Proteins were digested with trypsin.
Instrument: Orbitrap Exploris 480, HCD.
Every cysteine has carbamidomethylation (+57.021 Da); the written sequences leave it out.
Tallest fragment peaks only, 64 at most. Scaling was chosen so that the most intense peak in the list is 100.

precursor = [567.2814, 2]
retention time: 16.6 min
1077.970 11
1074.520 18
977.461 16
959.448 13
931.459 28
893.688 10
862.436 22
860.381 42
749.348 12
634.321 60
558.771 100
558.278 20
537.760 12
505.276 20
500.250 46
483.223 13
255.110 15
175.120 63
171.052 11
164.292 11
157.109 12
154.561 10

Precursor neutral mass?
1132.548 Da [(m/z − 1.00728) × 2].

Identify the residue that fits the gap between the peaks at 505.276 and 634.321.
For a gap of 129.045, the match is glutamate (E), with residue mass 129.043.

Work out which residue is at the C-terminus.
Arginine, symbol R.

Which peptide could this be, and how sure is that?
1. RDLDESSGVR (confidence 0.99)

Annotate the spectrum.
y1-H2O at 157.11; y1 at 175.12; b2-NH3 at 255.11; b4-NH3 at 483.22; b4 at 500.25; y5 at 505.28; precursor-H2O++ at 558.28; precursor-NH3++ at 558.77; y6 at 634.32; y7 at 749.35; b8 at 860.38; y8 at 862.44; a9 at 931.46; b9 at 959.45; y9 at 977.46

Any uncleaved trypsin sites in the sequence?
1, after R1.

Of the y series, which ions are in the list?
y1, y5, y6, y7, y8 and y9.

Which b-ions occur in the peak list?
b4, b8 and b9.